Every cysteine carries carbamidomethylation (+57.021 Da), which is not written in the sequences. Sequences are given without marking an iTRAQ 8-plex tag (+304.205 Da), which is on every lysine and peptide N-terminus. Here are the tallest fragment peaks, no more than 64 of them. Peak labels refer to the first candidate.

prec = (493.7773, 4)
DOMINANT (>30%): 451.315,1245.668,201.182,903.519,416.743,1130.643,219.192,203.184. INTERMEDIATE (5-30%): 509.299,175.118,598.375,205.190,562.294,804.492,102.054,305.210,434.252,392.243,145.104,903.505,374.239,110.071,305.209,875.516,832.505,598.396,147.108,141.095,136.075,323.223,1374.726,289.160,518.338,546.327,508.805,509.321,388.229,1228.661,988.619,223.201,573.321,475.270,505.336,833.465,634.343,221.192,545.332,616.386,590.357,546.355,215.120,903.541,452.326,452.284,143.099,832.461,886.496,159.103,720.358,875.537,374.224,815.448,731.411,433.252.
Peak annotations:
102.054  imm(E)
305.210  tag ion
416.743  b4^2+
434.252  b1
451.315  y1
508.805  b6^2+
562.294  y7-17^2+
573.321  b2-17
590.357  b2
598.396  y2
815.448  b4-17
886.496  b5-17
903.519  b5
1130.643  b7
1228.661  b8-17
1245.668  b8
1374.726  b9
Leading candidate: ERLEAINDEFK (prob. 99%)
Mass error: -4.3 ppm | Share of listed intensity explained: 39% | Cleavages seen: 9 of 10 | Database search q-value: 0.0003 | Order taken from the database: L3-E4

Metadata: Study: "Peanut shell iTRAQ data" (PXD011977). organism=Arachis hypogaea. The sample: run type: fraction series; material: shell; extract: high-pH reversed-phase peptide fraction; itraq channels: mixed treatment conditions. The peptides come from proteins digested with trypsin. The measurements were made on TripleTOF 5600.